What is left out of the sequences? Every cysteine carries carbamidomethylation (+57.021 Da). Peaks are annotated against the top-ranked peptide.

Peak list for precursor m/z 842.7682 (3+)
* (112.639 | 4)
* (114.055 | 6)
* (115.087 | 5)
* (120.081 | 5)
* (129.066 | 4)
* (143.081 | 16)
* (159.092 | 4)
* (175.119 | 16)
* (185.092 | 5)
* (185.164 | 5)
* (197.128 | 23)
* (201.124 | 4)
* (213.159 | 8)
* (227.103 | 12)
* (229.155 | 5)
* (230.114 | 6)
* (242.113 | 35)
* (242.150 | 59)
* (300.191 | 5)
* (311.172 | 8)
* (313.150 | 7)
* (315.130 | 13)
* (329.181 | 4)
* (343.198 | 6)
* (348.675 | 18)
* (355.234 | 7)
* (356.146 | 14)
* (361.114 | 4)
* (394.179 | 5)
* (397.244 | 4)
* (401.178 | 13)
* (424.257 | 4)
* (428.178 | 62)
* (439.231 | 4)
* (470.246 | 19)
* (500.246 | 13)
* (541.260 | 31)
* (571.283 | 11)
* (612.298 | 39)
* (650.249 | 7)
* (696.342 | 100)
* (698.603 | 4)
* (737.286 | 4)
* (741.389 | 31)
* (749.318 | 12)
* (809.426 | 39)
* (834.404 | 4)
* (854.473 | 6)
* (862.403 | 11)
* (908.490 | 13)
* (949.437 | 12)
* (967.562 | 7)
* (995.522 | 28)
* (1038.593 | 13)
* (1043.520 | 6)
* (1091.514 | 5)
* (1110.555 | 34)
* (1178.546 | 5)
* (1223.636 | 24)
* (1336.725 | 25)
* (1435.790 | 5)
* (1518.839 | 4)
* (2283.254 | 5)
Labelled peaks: 696.342 [y6], 242.150 [b3], 809.426 [y7], 1110.555 [y10], 995.522 [y9], 1336.725 [y12], 1223.636 [y11], 470.246 [y4], 348.675 [y6 2+], 143.081 [b2], 175.119 [y1], 356.146 [int. PEE], 908.490 [y8], 749.318 [int. PEEFM[Oxidation]V], 227.103 [int. PE], 213.159 [int. VL], 355.234 [b4], 650.249 [int. PEEFM[Oxidation]], 1435.790 [y13], 300.191 [int. VLS], 120.081 [imm. F], 185.092 [int. SP], 115.087 [a2], 394.179 [int. FM[Oxidation]V], 1091.514 [b10], 185.164 [int. VL-CO], 424.257 [b5-H2O], 397.244 [int. VLSP], 201.124 [int. LS]
Best candidate: AAVLSPEEFM[Oxidation]VLLDSVLPESAHR
Match probability: 95%
Modifications: oxidation on M10
Chemical formula: C112H180N28O36S
Theoretical neutral mass: 2525.2836 Da
Explained intensity: 55%
Cleavages seen: 13 of 22
Protein's organism: Homo sapiens
Precursor neutral mass: 2525.283 Da
Residues whose order the peaks leave open: S5-M10, P18-E19, S20-H22

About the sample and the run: Material from Homo sapiens was analysed. Experimental condition: material: sputum. Protein cleavage by trypsin. Recorded on Q Exactive HF.